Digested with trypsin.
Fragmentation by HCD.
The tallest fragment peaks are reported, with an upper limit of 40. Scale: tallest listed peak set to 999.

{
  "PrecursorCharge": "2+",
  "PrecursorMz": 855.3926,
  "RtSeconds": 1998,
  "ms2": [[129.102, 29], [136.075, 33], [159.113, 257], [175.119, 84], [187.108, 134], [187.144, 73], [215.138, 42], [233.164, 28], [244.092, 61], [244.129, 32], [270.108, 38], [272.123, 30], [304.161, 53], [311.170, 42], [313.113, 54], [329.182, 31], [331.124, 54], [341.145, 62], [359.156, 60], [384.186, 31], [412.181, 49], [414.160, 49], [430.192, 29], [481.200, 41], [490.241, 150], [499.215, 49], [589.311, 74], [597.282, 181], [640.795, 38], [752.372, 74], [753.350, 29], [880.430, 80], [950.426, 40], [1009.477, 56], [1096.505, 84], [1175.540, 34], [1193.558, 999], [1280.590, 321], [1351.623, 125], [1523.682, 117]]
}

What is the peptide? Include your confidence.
{"SVGDASPSEQYVWER": "99%"}

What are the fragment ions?
imm Y (136.075); a2 (159.113); y1 (175.119); b2 (187.108); int(GDA) (244.092); b3 (244.129); int(VGD) (272.123); y2 (304.161); int(GDAS) (331.124); b4-18 (341.145); b4 (359.156); b5-18 (412.181); b5 (430.192); y3 (490.241); b6-18 (499.215); y4 (589.311); y9^2 (597.282); y10^2 (640.795); y5 (752.372); y6 (880.430); y7 (1009.477); y8 (1096.505); y9-18 (1175.540); y9 (1193.558); y10 (1280.590); y11 (1351.623); y13 (1523.682)

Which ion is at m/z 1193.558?
The m/z 1193.558 peak is y9, meaning the last 9 residues (PSEQYVWER), charge 1+.

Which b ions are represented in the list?
b2, b3, b4 and b5.